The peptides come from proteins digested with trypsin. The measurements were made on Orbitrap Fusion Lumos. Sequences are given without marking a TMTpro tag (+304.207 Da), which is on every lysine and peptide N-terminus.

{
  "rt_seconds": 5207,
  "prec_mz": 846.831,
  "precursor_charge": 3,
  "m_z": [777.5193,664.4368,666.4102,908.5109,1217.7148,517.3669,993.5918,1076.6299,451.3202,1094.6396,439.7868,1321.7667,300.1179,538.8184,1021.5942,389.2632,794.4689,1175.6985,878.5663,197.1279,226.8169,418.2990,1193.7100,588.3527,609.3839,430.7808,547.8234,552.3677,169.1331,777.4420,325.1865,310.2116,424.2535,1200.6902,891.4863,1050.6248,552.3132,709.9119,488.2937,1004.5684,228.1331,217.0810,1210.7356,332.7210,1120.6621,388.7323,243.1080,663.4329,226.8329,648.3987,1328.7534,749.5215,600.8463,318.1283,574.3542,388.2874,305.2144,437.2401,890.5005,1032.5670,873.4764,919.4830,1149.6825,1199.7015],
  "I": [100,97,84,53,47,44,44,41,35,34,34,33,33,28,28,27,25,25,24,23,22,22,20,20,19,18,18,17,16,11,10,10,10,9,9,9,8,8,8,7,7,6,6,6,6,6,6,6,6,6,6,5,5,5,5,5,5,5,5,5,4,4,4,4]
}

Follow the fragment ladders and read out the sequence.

Precursor (3+) at m/z 846.831: neutral mass 2537.471 Da.

Starting from water plus a proton (19.018), the y series reads from the C-terminus:
y1 451.3202: +432.3024 = K(+304.21)
y2 552.3677: +101.0475 = T
y3 609.3839: +57.0162 = G
y4 666.4102: +57.0263 = G
y5 794.4689: +128.0587 = Q
y6 908.5109: +114.0420 = N
y7 1021.5942: +113.0833 = L/I
y8 1120.6621: +99.0679 = V
y9 1217.7148: +97.0527 = P
Gap between the last y ion and the whole peptide (MH+): 1320.76 = a gap (residues unknown)

b-ion series, N-terminus onward, starting at 1.007 (a proton):
b1 418.2990: +417.2917 = L/I with the terminal +304.21
b2 517.3669: +99.0679 = V
b3 664.4368: +147.0699 = F
b4 777.5193: +113.0825 = L/I
b5 878.5663: +101.0470 = T
b6 993.5918: +115.0255 = D
b7 1094.6396: +101.0478 = T
b8 1193.7100: +99.0704 = V
b9 1321.7667: +128.0567 = Q

The peptide in the match is LVFITDTVQPVINQGGTK, at 2537.471 Da by calculation. These steps cannot tell L from I.

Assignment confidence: high, 99%
Peak assignments: [(777.5193, "b4"), (664.4368, "b3"), (666.4102, "y4"), (908.5109, "y6"), (1217.7148, "y9"), (517.3669, "b2"), (993.5918, "b6"), (1076.6299, "b7-H2O"), (451.3202, "y1"), (1094.6396, "b7"), (1321.7667, "b9"), (300.1179, "internal TDT-H2O"), (1021.5942, "y7"), (794.4689, "y5"), (1175.6985, "b8-H2O"), (878.5663, "b5"), (197.1279, "internal PV"), (418.2990, "b1"), (1193.7100, "b8"), (609.3839, "y3"), (552.3677, "y2"), (169.1331, "internal PV-CO"), (777.4420, "y5-NH3"), (325.1865, "internal VQP"), (310.2116, "internal PVI"), (424.2535, "internal VQPV"), (1200.6902, "y9-NH3"), (891.4863, "y6-NH3"), (552.3132, "internal PVINQ"), (1004.5684, "y7-NH3"), (228.1331, "internal VQ"), (217.0810, "internal TD"), (1120.6621, "y8"), (388.7323, "y5-H2O++"), (243.1080, "internal NQ"), (648.3987, "y4-H2O"), (1328.7534, "y10-NH3"), (749.5215, "a4"), (600.8463, "y9-NH3++"), (318.1283, "internal TDT"), (305.2144, "intact tag"), (890.5005, "y6-H2O"), (1199.7015, "y9-H2O")]